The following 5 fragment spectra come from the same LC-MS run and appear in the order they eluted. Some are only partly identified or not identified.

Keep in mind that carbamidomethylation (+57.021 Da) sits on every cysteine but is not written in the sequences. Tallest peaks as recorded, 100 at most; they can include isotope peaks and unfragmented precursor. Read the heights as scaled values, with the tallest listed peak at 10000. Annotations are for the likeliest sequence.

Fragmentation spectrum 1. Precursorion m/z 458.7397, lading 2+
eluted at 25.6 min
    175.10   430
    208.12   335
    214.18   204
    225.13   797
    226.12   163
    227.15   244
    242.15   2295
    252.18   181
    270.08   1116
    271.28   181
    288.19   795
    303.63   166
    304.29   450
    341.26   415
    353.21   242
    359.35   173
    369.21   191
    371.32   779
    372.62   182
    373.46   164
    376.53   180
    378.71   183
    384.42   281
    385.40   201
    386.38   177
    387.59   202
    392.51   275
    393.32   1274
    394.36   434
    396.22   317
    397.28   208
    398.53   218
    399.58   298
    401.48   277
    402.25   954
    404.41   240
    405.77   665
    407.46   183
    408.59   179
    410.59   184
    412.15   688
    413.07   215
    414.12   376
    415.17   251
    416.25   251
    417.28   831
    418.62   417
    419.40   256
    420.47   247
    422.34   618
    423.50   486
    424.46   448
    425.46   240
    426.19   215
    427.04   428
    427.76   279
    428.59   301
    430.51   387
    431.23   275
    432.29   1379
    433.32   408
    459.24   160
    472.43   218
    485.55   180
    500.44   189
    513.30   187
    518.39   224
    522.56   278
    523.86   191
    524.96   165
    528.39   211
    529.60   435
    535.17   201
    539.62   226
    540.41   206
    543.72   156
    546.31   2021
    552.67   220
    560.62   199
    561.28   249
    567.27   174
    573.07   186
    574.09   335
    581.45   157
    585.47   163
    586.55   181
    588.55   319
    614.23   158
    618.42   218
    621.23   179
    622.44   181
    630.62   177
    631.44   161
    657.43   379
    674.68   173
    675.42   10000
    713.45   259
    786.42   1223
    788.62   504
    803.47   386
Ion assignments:
175.10: y1 +R
304.29: y2 +E
417.28: y3 +L
546.31: y4 +E
675.42: y5 +E
803.47: y6 +Q
402.25: y6^2
242.15: b2 +LQ
371.32: b3 +E
528.39: y4-18
657.43: y5-18
786.42: y6-17
393.32: y6-18^2
225.13: b2-17
353.21: b3-18
214.18: a2
Peptide matches:
#1 LQEELER (confidence 0.85)

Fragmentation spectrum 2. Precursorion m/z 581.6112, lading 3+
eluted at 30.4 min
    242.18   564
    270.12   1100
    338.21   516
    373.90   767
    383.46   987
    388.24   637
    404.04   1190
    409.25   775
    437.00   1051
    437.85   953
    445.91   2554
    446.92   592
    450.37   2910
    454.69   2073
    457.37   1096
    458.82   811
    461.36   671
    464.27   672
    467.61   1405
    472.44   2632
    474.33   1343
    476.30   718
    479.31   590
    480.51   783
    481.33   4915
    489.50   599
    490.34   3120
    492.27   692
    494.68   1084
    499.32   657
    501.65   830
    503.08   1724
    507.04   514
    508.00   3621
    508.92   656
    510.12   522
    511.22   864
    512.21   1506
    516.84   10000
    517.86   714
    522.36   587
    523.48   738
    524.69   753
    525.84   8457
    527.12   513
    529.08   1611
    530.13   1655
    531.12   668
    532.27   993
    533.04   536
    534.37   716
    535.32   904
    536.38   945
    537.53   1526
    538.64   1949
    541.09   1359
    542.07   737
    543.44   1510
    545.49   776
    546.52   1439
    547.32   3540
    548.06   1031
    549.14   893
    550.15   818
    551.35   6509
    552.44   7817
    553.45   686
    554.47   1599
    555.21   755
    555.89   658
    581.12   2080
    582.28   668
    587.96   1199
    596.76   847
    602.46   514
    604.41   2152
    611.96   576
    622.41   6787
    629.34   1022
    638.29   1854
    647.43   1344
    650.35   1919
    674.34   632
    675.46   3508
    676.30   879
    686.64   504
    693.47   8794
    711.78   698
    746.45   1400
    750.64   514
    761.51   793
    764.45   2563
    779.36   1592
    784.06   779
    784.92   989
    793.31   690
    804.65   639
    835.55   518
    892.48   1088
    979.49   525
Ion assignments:
450.37: y3 +FQR
551.35: y4 +T
622.41: y5 +A
693.47: y6 +A
764.45: y7 +A
835.55: y8 +A
511.22: b5
454.69: b9^2
979.49: b10 +A
490.34: b10^2
525.84: b11^2 +A
596.76: b13^2 +AA
784.92: b16^2 +TFQ
534.37: y4-17
604.41: y5-18
675.46: y6-18
746.45: y7-18
445.91: b9-18^2
481.33: b10-18^2
516.84: b11-18^2
552.44: b12-18^2
647.43: b14^2 or b7-18
676.30: y6-18 isotope
Peptide matches:
#1 TGSQHGPQN(+0.98)AAAATFQR (confidence 0.60)
#2 TGSQ(+0.98)HGPQNAAAATFQR (confidence 0.20)
#3 TGSQHGPQ(+0.98)NAAAATFQR (confidence 0.10)
The peaks do not settle the modification site.

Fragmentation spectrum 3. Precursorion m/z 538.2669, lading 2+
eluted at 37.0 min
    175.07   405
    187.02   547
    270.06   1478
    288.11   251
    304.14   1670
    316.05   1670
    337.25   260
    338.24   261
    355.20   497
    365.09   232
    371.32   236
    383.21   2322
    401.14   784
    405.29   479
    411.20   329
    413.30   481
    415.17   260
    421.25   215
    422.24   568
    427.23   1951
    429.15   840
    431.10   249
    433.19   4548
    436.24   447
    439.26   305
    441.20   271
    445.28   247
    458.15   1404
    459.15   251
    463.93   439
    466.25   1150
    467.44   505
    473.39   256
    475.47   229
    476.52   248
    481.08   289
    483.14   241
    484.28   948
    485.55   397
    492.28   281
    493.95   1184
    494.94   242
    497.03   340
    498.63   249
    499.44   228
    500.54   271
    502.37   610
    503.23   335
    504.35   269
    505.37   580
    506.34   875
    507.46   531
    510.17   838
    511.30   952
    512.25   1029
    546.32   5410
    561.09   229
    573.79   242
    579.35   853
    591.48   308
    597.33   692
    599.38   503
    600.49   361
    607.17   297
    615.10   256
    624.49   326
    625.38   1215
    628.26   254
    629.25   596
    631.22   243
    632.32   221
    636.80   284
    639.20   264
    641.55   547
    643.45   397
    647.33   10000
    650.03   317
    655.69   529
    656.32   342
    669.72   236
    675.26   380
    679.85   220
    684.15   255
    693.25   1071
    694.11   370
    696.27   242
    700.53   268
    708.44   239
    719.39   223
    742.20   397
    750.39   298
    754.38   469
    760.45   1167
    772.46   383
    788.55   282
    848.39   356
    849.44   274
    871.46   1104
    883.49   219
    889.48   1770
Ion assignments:
175.07: y1 +R
304.14: y2 +E
433.19: y3 +E
546.32: y4 +L
647.33: y5 +T
760.45: y6 +L
889.48: y7 +T(+27.99)
187.02: b2 +AD
316.05: b3 +T(+27.99)
429.15: b4 +L
772.46: b7 +TLE
415.17: y3-18
871.46: y7-18
493.95: y8-18^2
411.20: b4-18
512.25: b5-18
625.38: b6-18
754.38: b7-18
883.49: b8-18
288.11: a3
Peptide matches:
#1 ADT(+27.99)LTLEER (confidence 0.85)

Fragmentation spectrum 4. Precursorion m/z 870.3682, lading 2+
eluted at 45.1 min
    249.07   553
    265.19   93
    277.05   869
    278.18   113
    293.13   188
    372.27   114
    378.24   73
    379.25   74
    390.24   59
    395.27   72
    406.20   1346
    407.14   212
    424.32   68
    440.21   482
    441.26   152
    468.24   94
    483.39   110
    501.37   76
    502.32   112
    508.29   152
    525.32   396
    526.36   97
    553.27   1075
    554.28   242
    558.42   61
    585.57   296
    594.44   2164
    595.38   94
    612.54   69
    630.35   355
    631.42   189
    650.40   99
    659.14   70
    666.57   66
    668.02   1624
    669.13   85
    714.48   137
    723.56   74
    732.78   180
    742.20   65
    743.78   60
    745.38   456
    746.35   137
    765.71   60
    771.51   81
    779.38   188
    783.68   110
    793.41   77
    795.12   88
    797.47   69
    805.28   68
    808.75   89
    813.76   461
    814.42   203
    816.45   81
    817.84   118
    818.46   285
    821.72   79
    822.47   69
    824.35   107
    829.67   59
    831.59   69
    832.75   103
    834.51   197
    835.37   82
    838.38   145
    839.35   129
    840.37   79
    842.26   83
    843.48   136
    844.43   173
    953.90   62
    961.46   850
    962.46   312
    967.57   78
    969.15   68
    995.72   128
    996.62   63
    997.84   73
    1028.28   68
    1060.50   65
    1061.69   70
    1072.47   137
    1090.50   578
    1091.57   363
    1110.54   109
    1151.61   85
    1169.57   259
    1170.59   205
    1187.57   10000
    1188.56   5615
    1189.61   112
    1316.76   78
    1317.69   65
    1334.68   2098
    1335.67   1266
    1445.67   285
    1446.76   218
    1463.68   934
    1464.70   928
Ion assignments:
630.35: y5
745.38: y6 +D
961.46: y8 +TD
1090.50: y9 +E
1187.57: y10 +P
594.44: y10^2
1334.68: y11 +F
668.02: y11^2
1463.68: y12 +E
813.76: y13^2 +Y
277.05: b2 +IY
406.20: b3 +E
553.27: b4 +F
1169.57: y10-18
1445.67: y12-18
525.32: a4
407.14: b3 isotope
554.28: b4 isotope
631.42: y5 isotope
746.35: y6 isotope
962.46: y8 isotope
1091.57: y9 isotope
1188.56: y10 isotope
1335.67: y11 isotope
1446.76: y12-18 isotope
1464.70: y12 isotope
Peptide matches:
#1 IYEFPETDDEEE(-18.01)NK (confidence 0.55)
#2 IYEFPETDDEE(-18.01)ENK (confidence 0.15)
#3 IYEFPETDDE(-18.01)EENK (confidence 0.15)
The peaks do not settle the modification site.

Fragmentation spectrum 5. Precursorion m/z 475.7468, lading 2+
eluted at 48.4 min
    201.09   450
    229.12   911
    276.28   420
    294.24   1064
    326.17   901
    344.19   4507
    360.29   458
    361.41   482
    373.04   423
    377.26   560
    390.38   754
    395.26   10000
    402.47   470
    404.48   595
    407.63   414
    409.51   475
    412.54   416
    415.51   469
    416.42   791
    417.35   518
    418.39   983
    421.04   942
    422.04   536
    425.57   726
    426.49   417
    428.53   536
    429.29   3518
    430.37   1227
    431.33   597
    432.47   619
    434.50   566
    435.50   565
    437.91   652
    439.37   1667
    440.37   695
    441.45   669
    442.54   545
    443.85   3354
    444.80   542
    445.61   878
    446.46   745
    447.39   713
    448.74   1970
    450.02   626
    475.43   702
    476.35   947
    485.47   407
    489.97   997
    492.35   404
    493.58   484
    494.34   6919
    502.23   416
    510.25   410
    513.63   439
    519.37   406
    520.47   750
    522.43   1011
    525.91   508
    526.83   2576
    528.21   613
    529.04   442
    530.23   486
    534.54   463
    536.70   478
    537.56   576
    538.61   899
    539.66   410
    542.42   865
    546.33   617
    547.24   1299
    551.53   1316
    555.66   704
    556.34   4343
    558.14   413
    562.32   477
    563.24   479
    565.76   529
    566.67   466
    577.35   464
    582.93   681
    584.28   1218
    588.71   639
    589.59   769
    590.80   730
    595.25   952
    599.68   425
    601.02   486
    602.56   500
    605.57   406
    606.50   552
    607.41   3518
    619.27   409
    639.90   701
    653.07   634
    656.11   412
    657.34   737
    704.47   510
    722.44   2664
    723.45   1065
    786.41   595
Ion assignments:
294.24: y2 +M(+15.99)K
395.26: y3 +T
494.34: y4 +V
607.41: y5 +L
722.44: y6 +D
418.39: y7^2 +L
229.12: b2 +(+27.99)-SL
344.19: b3 +D
556.34: b5 +LV
657.34: b6 +T
377.26: y3-18
704.47: y6-18
326.17: b3-18
439.37: b4-18
786.41: b7-18
723.45: y6 isotope
Peptide matches:
#1 (+27.99)-SLDLVTM(+15.99)K (confidence 0.65)
#2 S(+27.99)LDLVTM(+15.99)K (confidence 0.20)
The peaks do not settle the modification site.

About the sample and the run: The material is from Rattus norvegicus. The study characterises AMPA receptor complexes containing the auxiliary subunit GSG1L in rat brain. GSG1L-containing complexes were affinity purified from solubilized brain membranes of wild-type rats with three anti-GSG1L antibodies, with GSG1L knockout brain as negative control, and co-purified proteins were quantified by LC-MS/MS. Conditions of this sample: material: brain membranes; extract: affinity purified protein complexes, in-gel tryptic digest. Cleaved with trypsin. Which instrument? LTQ Orbitrap Elite. MS2 resolution: low (0.5 m/z tolerance).